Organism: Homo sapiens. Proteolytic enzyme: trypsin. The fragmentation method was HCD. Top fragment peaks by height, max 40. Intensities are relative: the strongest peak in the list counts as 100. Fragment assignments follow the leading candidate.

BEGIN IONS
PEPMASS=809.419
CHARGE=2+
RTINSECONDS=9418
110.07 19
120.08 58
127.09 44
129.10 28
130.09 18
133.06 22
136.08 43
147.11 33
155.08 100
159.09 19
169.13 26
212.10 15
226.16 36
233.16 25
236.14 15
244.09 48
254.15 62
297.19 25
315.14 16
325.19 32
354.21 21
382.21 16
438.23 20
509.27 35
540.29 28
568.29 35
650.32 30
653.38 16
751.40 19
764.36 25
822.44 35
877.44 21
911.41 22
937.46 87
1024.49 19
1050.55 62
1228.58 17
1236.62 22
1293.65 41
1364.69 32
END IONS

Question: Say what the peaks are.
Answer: 147.11 y1 | 438.23 y3 | 509.27 y4 | 751.40 y6 | 822.44 y7 | 937.46 y8 | 1050.55 y9 | 1236.62 y10 | 1293.65 y11 | 1364.69 y12 | 155.08 b2 | 254.15 b3 | 325.19 b4 | 382.21 b5 | 568.29 b6 | 129.10 y1-H2O | 130.09 y1-NH3 | 236.14 b3-H2O | 127.09 a2 | 226.16 a3 | 297.19 a4 | 354.21 a5 | 540.29 a6 | 315.14 int AGW | 136.08 imm Y | 159.09 imm W

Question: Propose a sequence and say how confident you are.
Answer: GPVAGWIN(deam)ALEAYQK (confidence 0.99)